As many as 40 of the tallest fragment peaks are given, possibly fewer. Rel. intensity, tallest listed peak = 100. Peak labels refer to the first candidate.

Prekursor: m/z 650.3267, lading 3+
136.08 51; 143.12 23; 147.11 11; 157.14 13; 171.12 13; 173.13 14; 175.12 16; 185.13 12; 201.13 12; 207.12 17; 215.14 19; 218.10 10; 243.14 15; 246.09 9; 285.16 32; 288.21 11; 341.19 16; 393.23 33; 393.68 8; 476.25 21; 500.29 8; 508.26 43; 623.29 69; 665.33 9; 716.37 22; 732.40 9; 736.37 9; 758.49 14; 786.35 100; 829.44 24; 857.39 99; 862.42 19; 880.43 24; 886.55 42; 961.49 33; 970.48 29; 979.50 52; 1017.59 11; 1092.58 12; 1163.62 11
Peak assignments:
| m/z | ion |
|---|---|
| 175.12 | y1 |
| 393.23 | y3 |
| 508.26 | y4 |
| 623.29 | y5 |
| 786.35 | y6 |
| 393.68 | y6²⁺ |
| 857.39 | y7 |
| 970.48 | y8 |
| 243.14 | b2 |
| 665.33 | b6 |
| 736.37 | b7 |
| 880.43 | b9 |
| 979.50 | b10 |
| 1092.58 | b11 |
| 1163.62 | b12 |
| 862.42 | b9-H2O |
| 961.49 | b10-H2O |
| 215.14 | a2 |
| 157.14 | LA-CO internal |
| 185.13 | LA internal |
| 136.08 | imm Y |
Proposed sequence: LEN[Deamidated]GHLAGSVLAYDDAFR [good]
Cleavages seen: 11 of 17
Measured neutral mass: 1947.958 Da
Order not fixed by the main ion series: L1-E2, N3-L6, G8-S9, A16-F17

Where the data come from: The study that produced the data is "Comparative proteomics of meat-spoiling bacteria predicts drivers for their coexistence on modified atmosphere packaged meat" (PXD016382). Sample conditions: material: bacterial cells; medium: meat simulation medium; time: exponential growth phase. Protease used: trypsin. MS/MS on Q Exactive HF-X, fragmentation by HCD.